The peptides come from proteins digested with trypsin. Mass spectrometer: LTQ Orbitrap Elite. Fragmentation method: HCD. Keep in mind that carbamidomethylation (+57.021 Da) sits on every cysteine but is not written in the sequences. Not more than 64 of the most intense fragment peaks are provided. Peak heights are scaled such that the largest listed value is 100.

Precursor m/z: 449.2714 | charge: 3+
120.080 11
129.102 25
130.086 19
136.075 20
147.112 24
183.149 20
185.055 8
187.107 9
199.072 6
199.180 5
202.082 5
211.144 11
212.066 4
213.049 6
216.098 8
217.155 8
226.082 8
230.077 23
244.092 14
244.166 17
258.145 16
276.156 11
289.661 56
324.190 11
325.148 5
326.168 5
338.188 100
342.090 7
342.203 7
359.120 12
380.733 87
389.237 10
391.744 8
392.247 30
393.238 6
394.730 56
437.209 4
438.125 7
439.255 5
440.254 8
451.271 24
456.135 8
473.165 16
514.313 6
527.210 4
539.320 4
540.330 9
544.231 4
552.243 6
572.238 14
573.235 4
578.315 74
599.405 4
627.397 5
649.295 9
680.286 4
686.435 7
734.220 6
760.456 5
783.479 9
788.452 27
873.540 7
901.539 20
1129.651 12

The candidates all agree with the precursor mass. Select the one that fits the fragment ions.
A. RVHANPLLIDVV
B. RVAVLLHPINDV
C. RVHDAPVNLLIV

RVHANPLLIDVV, listed as A.

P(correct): 0.98
Assigned peaks: {"120.080": "b2-NH3++", "183.149": "int PL-CO", "211.144": "int PL", "217.155": "y2", "289.661": "b5++", "338.188": "b6++", "342.203": "int LID", "393.238": "b3", "394.730": "b7++", "451.271": "b8++", "578.315": "b5", "760.456": "a7", "788.452": "b7", "873.540": "a8", "901.539": "b8", "1129.651": "b10"}